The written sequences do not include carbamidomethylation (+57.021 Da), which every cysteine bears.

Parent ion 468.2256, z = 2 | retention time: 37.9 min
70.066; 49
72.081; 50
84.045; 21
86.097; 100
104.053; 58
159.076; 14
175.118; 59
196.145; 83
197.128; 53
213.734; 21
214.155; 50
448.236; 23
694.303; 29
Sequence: QIMDAMAR
Confidence: probable, 90%
Theoretical neutral mass: 934.4365 Da
Precursor error: +0.2 ppm
Share of listed intensity explained: 56%
Residues whose order the peaks leave open: Q1-I2, M3-D4, A5-A7
Ion assignments: 86.10: immonium L/I, 175.12: y1, 104.05: immonium M, 214.16: a2, 694.30: y6, 448.24: y4, 84.05: immonium Q-NH3

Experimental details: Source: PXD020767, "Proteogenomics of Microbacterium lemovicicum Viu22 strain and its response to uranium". The sample originates from Microbacterium sp. LEw-1055. Recorded for this sample: strain: Viu22. The digest was prepared with trypsin. Acquisition was done on Q Exactive HF.